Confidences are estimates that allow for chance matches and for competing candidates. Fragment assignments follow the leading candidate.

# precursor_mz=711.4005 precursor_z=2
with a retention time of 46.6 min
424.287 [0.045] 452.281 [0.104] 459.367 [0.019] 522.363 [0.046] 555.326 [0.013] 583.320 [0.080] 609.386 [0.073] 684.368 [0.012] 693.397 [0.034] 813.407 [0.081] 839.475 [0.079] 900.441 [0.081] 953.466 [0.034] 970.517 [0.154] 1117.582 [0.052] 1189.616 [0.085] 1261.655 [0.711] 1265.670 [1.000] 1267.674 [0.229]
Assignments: 609.386 y3+ +SAK[TMTpro], 839.475 y5+ +ET, 970.517 y6+ +M, 452.281 b1+ +[TMTpro]-F, 583.320 b2+ +M, 813.407 b4+ +ET, 900.441 b5+ +S, 953.466 b6-H2O+, 424.287 a1+, 555.326 a2+, 684.368 a3+
Top hit: [TMTpro]-FMETSAK[TMTpro] (0.95)
Chemical formula: C51[13C]14H106N10[15N]4O18S
Intensity explained: 26%
Backbone bonds with an ion: 4 of 6
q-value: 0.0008
Neutral mass: 1420.786 Da

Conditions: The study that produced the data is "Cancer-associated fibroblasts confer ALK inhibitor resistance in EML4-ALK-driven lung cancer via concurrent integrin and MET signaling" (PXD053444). Organism: Homo sapiens. Conditions of this sample: run type: fraction series; extract: whole proteome (no phospho-enrichment); tmt channels: vehicle (DMSO) or ALK inhibitor (AL1), monoculture or coculture with fibroblasts, 4 replicates each; fraction: 19. The protease here was trypsin. The measurements were made on Q Exactive.